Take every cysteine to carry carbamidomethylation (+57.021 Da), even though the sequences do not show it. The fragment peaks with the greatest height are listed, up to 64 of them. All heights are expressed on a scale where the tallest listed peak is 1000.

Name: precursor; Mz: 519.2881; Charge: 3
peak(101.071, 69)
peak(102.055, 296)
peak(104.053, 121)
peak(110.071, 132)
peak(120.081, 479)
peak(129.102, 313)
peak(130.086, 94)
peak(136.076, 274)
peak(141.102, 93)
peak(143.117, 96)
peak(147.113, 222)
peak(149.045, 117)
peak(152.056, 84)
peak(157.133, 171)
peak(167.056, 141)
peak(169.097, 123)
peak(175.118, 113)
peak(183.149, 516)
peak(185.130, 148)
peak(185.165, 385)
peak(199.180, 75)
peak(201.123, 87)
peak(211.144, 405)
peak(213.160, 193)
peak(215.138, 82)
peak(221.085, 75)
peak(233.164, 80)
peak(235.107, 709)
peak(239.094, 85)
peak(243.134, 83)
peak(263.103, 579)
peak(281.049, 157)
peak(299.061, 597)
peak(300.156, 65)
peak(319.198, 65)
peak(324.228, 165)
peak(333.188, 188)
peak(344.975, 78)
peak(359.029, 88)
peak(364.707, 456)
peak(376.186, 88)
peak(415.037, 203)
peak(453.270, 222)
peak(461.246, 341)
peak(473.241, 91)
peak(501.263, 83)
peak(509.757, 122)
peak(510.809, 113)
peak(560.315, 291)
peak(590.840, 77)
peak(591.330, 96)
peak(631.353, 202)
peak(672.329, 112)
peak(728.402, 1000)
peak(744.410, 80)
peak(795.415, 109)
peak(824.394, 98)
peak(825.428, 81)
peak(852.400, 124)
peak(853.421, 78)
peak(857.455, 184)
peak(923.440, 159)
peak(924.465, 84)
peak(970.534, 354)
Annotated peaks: 175.118 y1 | 333.188 y3 | 461.246 y4 | 560.315 y5 | 631.353 y6 | 728.402 y7 | 364.707 y7(2+) | 857.455 y8 | 970.534 y9 | 590.840 y11(2+) | 263.103 b2 | 376.186 b3 | 473.241 b4 | 235.107 a2 | 141.102 int PA-CO | 169.097 int PA | 183.149 int LP-CO | 211.144 int LP | 215.138 int LE-CO | 243.134 int LE | 324.228 int LPI | 453.270 int PILE | 101.071 immonium Q | 102.055 immonium E | 120.081 immonium F
Peptide call: DFLPILEPAVQTGR (prob. 99%)
Modified residues: none | Theoretical neutral mass: 1554.8406 Da | Precursor error: +1.2 ppm | Explained intensity: 57% | Bond coverage: 11 of 13 | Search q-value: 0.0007 | Precursor neutral mass: 1554.842 Da | Order not fixed by the main ion series: D1-F2, T12-G13

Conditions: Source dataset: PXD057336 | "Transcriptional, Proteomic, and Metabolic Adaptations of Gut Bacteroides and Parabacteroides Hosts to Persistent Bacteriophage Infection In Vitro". Enzyme used for proteolysis: trypsin. The instrument in this experiment was Orbitrap Exploris 480; ions were fragmented by HCD.